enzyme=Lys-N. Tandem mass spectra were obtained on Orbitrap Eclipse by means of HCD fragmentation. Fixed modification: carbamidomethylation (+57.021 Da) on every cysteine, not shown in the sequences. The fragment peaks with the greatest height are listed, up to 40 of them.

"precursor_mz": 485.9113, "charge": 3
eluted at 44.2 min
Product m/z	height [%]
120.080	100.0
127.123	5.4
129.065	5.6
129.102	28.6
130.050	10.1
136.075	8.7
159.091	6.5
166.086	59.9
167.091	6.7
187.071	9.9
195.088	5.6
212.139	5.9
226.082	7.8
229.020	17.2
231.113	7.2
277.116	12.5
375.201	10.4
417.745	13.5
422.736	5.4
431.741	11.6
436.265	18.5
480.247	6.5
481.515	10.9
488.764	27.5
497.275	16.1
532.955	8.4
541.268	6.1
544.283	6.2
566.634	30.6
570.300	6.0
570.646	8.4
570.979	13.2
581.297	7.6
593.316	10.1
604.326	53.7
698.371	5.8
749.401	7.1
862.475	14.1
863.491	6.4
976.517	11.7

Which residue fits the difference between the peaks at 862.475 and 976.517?
The two peaks differ by 114.042; this matches asparagine (N), residue mass 114.043.

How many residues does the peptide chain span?
Peptide length = 13 residues.

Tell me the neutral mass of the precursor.
1454.712 Da; that is (m/z − 1.00728) times 3.

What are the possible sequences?
KLGHPDTLNQGEF
Estimated confidence: secure, 99%
Runners-up: none

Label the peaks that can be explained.
* 120.080 = immonium F
* 166.086 = y1
* 488.764 = b9^2
* 436.265 = b4
* 862.475 = b8
* 277.116 = y2-18
* 976.517 = b9
* 431.741 = b8^2
* 375.201 = b7^2
* 187.071 = internal GE
* 581.297 = b11^2
* 167.091 = internal GH-28
* 480.247 = b9-17^2
* 544.283 = b10-17^2
* 195.088 = internal GH
* 422.736 = b8-18^2

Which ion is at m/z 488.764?
m/z 488.764 is labelled b9^2, which refers to the first 9 residues (KLGHPDTLN), charge 2+.